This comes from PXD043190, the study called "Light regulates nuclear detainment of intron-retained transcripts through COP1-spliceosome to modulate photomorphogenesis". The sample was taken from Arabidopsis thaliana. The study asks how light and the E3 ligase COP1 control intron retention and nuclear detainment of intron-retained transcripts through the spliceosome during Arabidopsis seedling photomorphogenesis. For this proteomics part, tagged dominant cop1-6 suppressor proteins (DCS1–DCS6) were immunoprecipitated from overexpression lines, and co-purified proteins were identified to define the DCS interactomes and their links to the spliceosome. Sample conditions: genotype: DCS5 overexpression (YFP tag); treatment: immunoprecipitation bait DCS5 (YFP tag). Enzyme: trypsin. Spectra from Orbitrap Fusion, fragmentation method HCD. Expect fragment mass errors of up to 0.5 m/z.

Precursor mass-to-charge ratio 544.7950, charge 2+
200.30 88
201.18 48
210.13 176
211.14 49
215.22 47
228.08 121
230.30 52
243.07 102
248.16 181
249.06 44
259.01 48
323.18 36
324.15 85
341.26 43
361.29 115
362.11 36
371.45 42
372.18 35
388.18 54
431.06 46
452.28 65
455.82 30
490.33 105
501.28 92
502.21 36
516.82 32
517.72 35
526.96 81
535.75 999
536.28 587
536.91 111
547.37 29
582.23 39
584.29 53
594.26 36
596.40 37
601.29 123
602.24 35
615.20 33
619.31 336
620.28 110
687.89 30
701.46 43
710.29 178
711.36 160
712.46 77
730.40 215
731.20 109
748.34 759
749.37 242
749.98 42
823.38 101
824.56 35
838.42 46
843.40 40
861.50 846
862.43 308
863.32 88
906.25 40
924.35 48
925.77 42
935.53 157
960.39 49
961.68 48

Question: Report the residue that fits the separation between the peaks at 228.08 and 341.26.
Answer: They sit 113.18 apart, and that matches leucine or isoleucine (L/I) (residue mass 113.08).

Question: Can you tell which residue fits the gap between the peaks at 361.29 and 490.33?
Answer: Observed difference: 129.04. Matching residue: glutamate (E). Residue mass: 129.04.

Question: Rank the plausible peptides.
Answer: QVIEEELTK
Probability correct: 99%

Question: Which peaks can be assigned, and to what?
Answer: y2 = 248.16 | y3 = 361.29 | y4 = 490.33 | y5 = 619.31 | y6 = 748.34 | y7 = 861.50 | b2 = 228.08 | b3 = 341.26 | y5-H2O = 601.29 | y6-H2O = 730.40 | y7-H2O = 843.40 | b2-H2O = 210.13 | b3-H2O = 323.18 | b3-NH3 = 324.15 | b4-H2O = 452.28 | b5-NH3 = 582.23 | b6-H2O = 710.29 | b7-H2O = 823.38 | precursor-H2O++ = 535.75 | y3 M+1 = 362.11 | y5 M+1 = 620.28 | y6-H2O M+1 = 731.20 | y6 M+1 = 749.37 | b7-H2O M+1 = 824.56 | y7 M+1 = 862.43